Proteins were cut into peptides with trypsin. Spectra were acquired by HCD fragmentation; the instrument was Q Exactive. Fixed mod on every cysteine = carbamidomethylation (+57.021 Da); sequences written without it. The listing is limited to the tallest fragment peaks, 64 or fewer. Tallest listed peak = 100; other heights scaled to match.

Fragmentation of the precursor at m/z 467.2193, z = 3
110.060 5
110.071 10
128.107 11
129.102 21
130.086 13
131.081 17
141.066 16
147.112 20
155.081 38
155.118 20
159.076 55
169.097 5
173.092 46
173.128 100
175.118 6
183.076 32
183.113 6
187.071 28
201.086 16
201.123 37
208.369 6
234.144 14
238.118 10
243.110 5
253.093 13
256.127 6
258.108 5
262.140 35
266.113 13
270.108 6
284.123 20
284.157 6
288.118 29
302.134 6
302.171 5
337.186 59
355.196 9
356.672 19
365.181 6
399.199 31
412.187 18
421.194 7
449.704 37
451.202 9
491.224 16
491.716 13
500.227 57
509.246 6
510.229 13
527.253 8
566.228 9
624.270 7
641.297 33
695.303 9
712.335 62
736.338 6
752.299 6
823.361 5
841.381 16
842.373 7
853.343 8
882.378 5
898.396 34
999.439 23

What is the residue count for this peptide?
The peptide has 13 residues.

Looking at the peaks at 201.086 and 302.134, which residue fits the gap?
Spacing 101.048 -> threonine (T), residue mass 101.048.

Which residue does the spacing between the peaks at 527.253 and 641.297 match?
The step is 114.044; asparagine (N) has residue mass 114.043 and matches it.

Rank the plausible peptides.
EATVTGEANQHDK, probability 99%

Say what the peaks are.
173.128 int(TV-CO) | 712.335 y6 | 500.227 y9++ | 159.076 int(TG) | 173.092 a2 | 201.123 int(TV) | 449.704 y8++ | 262.140 y2 | 898.396 y8 | 641.297 y5 | 183.076 b2-H2O | 399.199 y3 | 288.118 int(TGE) | 187.071 int(GE) | 999.439 y9 | 129.102 y1-H2O | 147.112 y1 | 284.123 b3-H2O | 356.672 y6++ | 412.187 y7-H2O++ | 131.081 int(TG-CO) | 491.224 y9-H2O++ | 841.381 y7 | 141.066 int(TG-H2O) | 201.086 b2 | 253.093 int(HD) | 491.716 y9-NH3++ | 130.086 y1-NH3 | 510.229 y4-NH3 | 110.071 imm H | 451.202 int(ANQH) | 695.303 y6-NH3 | 527.253 y4 | 421.194 y7++ | 624.270 y5-NH3 | 270.108 int(TGE-H2O) | 509.246 y4-H2O | 302.134 b3 | 183.113 int(TV-H2O) | 823.361 y7-H2O | 258.108 int(GEA) | 243.110 int(NQ) | 302.171 int(TVT)

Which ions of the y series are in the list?
y1, y2, y3, y4, y5, y6, y7, y8 and y9.